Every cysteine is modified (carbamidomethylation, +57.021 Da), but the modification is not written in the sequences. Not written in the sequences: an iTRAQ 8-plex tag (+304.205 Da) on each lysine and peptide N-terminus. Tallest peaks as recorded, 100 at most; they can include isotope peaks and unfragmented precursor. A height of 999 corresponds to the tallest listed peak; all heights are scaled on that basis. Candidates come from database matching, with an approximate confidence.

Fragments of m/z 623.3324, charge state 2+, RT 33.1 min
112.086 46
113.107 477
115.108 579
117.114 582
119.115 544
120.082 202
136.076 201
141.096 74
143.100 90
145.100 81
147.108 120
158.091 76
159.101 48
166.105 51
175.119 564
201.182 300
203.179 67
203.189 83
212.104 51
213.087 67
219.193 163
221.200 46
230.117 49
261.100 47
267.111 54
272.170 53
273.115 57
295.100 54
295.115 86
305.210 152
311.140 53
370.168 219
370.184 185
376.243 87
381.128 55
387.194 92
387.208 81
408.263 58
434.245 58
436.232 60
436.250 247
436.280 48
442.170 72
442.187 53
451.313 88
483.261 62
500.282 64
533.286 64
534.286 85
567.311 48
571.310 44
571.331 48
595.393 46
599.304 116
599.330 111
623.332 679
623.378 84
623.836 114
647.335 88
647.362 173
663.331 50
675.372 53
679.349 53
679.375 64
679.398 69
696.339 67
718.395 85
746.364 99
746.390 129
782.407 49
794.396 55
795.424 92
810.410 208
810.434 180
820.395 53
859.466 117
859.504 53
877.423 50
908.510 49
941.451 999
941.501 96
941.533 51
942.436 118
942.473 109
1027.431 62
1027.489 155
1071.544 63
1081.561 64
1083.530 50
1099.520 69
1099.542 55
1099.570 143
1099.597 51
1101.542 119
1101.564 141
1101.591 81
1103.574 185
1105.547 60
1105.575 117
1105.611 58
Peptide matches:
#1 MYFLPDR | 98%
Calculated monoisotopic mass: 1244.6530 Da | Precursor mass error: -2.2 ppm | Backbone bonds with an ion: 4 of 6 | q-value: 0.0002 | Source protein: Regulating synaptic membrane exocytosis 1 (RIMS1, A0ABI7Y098) | Location: 784-790 | Species: Felis catus | Precursor neutral mass: 1244.650 Da
Ions assigned: 112.086: Imm-R-NH3, 113.107: reporter ion, 115.108: reporter ion, 117.114: reporter ion, 119.115: reporter ion, 136.076: Imm-Y, 158.091: y1-NH3, 175.119: y1, 273.115: y2-NH3, 305.210: tag ion, 370.168: y3-NH3, 387.194: y3, 436.250: b1, 483.261: y4-NH3, 500.282: y4, 623.332: prec++, 623.836: prec++ iso1, 718.395: a3, 746.390: b3, 810.410: y6, 859.466: b4, 1071.544: b6

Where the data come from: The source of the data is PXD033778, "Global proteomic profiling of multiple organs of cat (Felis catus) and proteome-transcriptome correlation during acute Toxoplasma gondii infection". The sample comes from Felis catus. Recorded for this sample: time: 7 days post-infection. Cleavage enzyme: trypsin. Measured on TripleTOF 5600.